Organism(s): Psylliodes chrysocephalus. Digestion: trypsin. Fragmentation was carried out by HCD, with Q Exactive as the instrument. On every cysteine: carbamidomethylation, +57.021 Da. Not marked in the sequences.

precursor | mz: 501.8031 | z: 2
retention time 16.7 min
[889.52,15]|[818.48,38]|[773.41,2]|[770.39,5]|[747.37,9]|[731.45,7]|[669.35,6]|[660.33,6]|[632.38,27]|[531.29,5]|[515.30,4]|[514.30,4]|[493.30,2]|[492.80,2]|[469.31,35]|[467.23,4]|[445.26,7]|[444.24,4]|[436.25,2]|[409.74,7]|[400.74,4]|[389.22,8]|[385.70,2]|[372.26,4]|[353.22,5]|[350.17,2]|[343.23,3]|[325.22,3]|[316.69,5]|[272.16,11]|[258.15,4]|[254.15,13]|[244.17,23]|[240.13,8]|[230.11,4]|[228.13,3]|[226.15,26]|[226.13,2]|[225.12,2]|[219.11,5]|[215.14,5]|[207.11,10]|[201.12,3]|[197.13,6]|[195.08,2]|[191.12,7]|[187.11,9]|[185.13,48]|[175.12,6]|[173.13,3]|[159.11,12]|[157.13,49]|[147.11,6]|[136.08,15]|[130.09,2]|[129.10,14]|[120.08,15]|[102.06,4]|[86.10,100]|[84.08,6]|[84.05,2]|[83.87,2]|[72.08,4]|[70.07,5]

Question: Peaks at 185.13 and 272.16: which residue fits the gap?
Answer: Gap 87.03: serine (S), residue mass 87.03.

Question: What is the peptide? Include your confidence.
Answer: {"IASVYPKPK": 0.99}

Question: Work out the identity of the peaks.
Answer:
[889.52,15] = y8+|[818.48,38] = y7+|[773.41,2] = ?|[770.39,5] = ?|[747.37,9] = ?|[731.45,7] = y6+|[669.35,6] = ?|[660.33,6] = ?|[632.38,27] = y5+|[531.29,5] = ?|[515.30,4] = ?|[514.30,4] = ?|[493.30,2] = ?|[492.80,2] = prec-H2O++|[469.31,35] = y4+|[467.23,4] = ?|[445.26,7] = y8++|[444.24,4] = ?|[436.25,2] = y8-H2O++|[409.74,7] = y7++|[400.74,4] = y7-H2O++|[389.22,8] = internal YPK|[385.70,2] = ?|[372.26,4] = y3+|[353.22,5] = b4-H2O+|[350.17,2] = internal SVY|[343.23,3] = ?|[325.22,3] = ?|[316.69,5] = y5++|[272.16,11] = b3+|[258.15,4] = ?|[254.15,13] = b3-H2O+|[244.17,23] = y2+|[240.13,8] = ?|[230.11,4] = ?|[228.13,3] = ?|[226.15,26] = y2-H2O+|[226.13,2] = ?|[225.12,2] = ?|[219.11,5] = ?|[215.14,5] = ?|[207.11,10] = ?|[201.12,3] = ?|[197.13,6] = ?|[195.08,2] = ?|[191.12,7] = ?|[187.11,9] = internal SV|[185.13,48] = b2+|[175.12,6] = ?|[173.13,3] = ?|[159.11,12] = internal SV-CO|[157.13,49] = a2+|[147.11,6] = y1+|[136.08,15] = immonium Y|[130.09,2] = y1-NH3+|[129.10,14] = y1-H2O+|[120.08,15] = ?|[102.06,4] = ?|[86.10,100] = immonium L/I|[84.08,6] = immonium K-NH3|[84.05,2] = ?|[83.87,2] = ?|[72.08,4] = immonium V|[70.07,5] = immonium P
Looks chimeric with: GSLSEVQER (2+), giving 175.12 [y1+] | 258.15 [b3+] | 531.29 [y4+] | 660.33 [y5+] | 747.37 [y6+]